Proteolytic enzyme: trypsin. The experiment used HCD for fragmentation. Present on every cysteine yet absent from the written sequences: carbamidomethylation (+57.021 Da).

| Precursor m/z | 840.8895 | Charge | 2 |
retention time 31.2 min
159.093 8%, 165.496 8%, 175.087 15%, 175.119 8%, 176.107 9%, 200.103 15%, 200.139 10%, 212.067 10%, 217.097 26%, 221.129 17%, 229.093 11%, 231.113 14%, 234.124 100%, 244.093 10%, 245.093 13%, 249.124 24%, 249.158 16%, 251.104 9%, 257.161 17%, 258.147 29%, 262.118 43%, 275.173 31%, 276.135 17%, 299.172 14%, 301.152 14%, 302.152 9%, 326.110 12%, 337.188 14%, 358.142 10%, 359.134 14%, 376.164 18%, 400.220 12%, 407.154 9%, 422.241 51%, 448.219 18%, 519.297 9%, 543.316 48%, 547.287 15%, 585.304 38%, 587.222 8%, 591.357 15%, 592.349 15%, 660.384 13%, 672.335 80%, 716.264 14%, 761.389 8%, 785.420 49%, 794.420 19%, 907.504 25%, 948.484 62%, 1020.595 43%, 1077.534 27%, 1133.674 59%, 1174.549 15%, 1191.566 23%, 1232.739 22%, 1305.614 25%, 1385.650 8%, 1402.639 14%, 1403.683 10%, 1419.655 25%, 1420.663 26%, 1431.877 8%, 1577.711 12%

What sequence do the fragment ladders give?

Precursor at m/z 840.8895 and 2+, hence neutral mass 1679.764 Da.

Reading from the C-terminal end, the y series starts at water plus a proton (19.018):
y2 275.173: +256.155 = a gap that may be K + Q (this step gives no order)
y3 422.241: +147.068 = F
y4 585.304: +163.063 = Y
y5 672.335: +87.031 = S
y6 785.420: +113.085 = L/I
y7 948.484: +163.064 = Y
y8 1077.534: +129.050 = E
y9 1191.566: +114.032 = N
y10 1305.614: +114.048 = N
y11 1419.655: +114.041 = N
How far from the last y ion to MH+? 261.12 = a gap that may be F + N (this step gives no order)

Start at 1.007 (a proton) and follow the b series from the N-terminus:
b2 262.118: +261.111 = a gap that may be F + N (this step gives no order)
b3 376.164: +114.046 = N

From these steps alone: [261.111]NNNEYLSYF[256.155]. L = Leu or Ile.

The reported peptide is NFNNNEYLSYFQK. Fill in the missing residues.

NF weighs 261.111, for the gap of 261.111.
QK weighs 256.154, for the gap of 256.155.
Its calculated mass is 1679.758 Da, and the precursor gives 1679.764.

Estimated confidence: 99%
Matched peaks:
275.173	y2
422.241	y3
585.304	y4
672.335	y5
785.420	y6
948.484	y7
1077.534	y8
1191.566	y9
1305.614	y10
1419.655	y11
262.118	b2
376.164	b3
257.161	y2-H2O
258.147	y2-NH3
1174.549	y9-NH3
1402.639	y11-NH3
245.093	b2-NH3
359.134	b3-NH3
587.222	b5-NH3
716.264	b6-NH3
234.124	a2
229.093	NN internal
244.093	NE internal
251.104	SY internal
276.135	FQ internal
407.154	NEY internal
1420.663	y11 isotope
Probably co-isolated: FTAQVIILNHPGEIK (2+, m/z 840.48): b2 249.124, b4 448.219, y5 543.316, b5 547.287, y7 794.420, y8 907.504, y10 1133.674, y11 1232.739